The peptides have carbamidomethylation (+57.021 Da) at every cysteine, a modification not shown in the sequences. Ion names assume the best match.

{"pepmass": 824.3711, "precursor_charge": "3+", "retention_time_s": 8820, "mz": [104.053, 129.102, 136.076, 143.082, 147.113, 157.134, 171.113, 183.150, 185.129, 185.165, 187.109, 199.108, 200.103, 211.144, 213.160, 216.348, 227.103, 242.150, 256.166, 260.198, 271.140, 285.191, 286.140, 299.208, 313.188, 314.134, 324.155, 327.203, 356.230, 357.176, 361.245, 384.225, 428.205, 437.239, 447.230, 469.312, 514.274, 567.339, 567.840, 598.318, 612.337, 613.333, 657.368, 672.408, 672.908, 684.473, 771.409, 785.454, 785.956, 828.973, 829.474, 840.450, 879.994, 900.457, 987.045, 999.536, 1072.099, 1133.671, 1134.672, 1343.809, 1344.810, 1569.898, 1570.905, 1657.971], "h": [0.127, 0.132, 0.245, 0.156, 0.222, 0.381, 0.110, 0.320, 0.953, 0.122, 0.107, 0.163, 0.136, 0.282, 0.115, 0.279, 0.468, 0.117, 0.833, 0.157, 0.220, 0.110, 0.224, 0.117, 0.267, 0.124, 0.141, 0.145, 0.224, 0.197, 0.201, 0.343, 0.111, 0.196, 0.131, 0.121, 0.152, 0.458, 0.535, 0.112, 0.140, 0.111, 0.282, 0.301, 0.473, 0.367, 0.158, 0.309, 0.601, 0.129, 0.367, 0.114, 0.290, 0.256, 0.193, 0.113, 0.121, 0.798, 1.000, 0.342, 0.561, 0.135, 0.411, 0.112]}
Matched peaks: {"447.230": "y(4)", "657.368": "y(6)", "771.409": "y(7)", "900.457": "y(8)", "999.536": "y(9)", "213.160": "b(2)", "185.165": "a(2)", "104.053": "immonium M", "136.076": "immonium Y"}
Candidate: VLMEDDDLYSCMVENPISQGR, 0.90
Chemical formula: C102H163N27O38S3; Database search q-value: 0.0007; Observed mass: 2470.091 Da
Likely also present: IAAAGLDVTSPEPLPTNHPLLTLK, 3+, precursor 823.47. Ions: y(1) 147.113, b(2) 185.129, b(3) 256.166, y(2) 260.198, b(4) 327.203, y(3) 361.245, b(5) 384.225, b(7) 612.337, y(10) 1133.671, y(12) 1343.809, y(14) 1569.898

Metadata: Sampled organism(s): Homo sapiens. Recorded for this sample: material: brain tissue; clinical group: idiopathic Parkinson's disease. Digestion of the proteins employed trypsin. The instrument in this experiment was Q Exactive HF; ions were fragmented by HCD.